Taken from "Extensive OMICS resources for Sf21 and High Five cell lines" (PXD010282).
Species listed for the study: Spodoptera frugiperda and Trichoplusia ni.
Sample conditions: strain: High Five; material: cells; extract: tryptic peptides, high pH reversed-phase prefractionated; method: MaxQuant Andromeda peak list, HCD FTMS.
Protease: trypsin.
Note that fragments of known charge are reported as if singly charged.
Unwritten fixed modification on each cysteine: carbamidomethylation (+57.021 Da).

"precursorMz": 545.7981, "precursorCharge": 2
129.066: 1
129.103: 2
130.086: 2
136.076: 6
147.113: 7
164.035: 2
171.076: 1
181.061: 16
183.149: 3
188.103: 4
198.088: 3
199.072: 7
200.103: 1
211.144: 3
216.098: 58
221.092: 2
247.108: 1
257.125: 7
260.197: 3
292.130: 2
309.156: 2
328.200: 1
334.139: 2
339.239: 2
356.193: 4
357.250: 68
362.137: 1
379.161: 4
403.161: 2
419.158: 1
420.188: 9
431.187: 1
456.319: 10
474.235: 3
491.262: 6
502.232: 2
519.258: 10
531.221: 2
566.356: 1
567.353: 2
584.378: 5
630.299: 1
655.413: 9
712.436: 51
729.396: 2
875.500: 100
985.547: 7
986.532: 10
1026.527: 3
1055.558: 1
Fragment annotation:
  147.113 y1
  260.197 y2
  357.250 y3
  456.319 y4
  584.378 y5
  655.413 y6
  712.436 y7
  875.500 y8
  216.098 b2
  379.161 b3
  129.103 y1-H2O
  130.086 y1-NH3
  339.239 y3-H2O
  567.353 y5-NH3
  986.532 y9-NH3
  198.088 b2-H2O
  199.072 b2-NH3
  362.137 b3-NH3
  419.158 b4-NH3
  188.103 a2
  129.066 int. GA
  183.149 int. PL-CO
  200.103 int. AQ
  211.144 int. PL
  221.092 int. YG
  257.125 int. GAQ
  292.130 int. QY
  356.193 int. GAQV
  420.188 int. QYGA
  136.076 immonium Y
Suggested sequence: SQYGAQVPLK
How sure: very strong, 99%
PTMs: none
Formula: C49H79N13O15
Calculated monoisotopic mass: 1089.5819 Da
Intensity explained: 85%
From protein: Proteasome subunit alpha type (LOC113495599, A0A7E5VPE7)
Measured neutral mass: 1089.582 Da